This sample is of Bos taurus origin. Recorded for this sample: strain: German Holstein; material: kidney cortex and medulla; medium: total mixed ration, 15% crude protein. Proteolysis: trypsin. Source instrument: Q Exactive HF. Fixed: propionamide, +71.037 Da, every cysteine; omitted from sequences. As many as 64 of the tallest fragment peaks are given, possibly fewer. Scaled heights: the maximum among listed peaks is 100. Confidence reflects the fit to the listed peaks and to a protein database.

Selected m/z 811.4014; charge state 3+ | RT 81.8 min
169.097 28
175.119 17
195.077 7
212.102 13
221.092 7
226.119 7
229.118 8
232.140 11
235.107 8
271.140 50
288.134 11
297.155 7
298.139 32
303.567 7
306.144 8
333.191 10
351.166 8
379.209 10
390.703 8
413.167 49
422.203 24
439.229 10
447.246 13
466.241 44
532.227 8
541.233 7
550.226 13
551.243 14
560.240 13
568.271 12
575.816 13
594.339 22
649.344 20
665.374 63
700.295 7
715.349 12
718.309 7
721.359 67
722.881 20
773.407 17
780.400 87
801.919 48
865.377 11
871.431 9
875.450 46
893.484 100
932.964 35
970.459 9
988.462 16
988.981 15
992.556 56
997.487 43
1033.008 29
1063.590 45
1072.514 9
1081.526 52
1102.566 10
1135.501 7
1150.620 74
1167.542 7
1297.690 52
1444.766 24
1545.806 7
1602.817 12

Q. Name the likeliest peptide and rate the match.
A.
1. VGNPAEDFGTFFSAVIDAKSFGR [0.99]

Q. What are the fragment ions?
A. 169.097: internal PA; 175.119: y(1); 212.102: internal NP; 229.118: internal ID; 232.140: y(2); 235.107: internal FS; 271.140: b(3); 288.134: internal FGT-18; 298.139: internal PAE; 306.144: internal FGT; 333.191: y(6)^2; 351.166: b(4)-17; 379.209: y(3); 390.703: y(7)^2; 413.167: internal PAED; 422.203: b(5)-17; 439.229: b(5); 447.246: y(8)^2; 466.241: y(4); 551.243: b(6)-17; 568.271: b(6); 575.816: y(11)^2; 594.339: y(5); 649.344: y(12)^2; 665.374: y(6); 721.359: y(20)^3; 722.881: y(13)^2; 773.407: y(14)^2; 780.400: y(7); 801.919: y(15)^2; 875.450: y(16)^2; 893.484: y(8); 932.964: y(17)^2; 988.981: y(18)-17^2; 992.556: y(9); 997.487: y(18)^2; 1033.008: y(19)^2; 1063.590: y(10); 1072.514: y(20)-18^2; 1081.526: y(20)^2; 1135.501: b(11); 1150.620: y(11); 1297.690: y(12); 1444.766: y(13); 1545.806: y(14); 1602.817: y(15)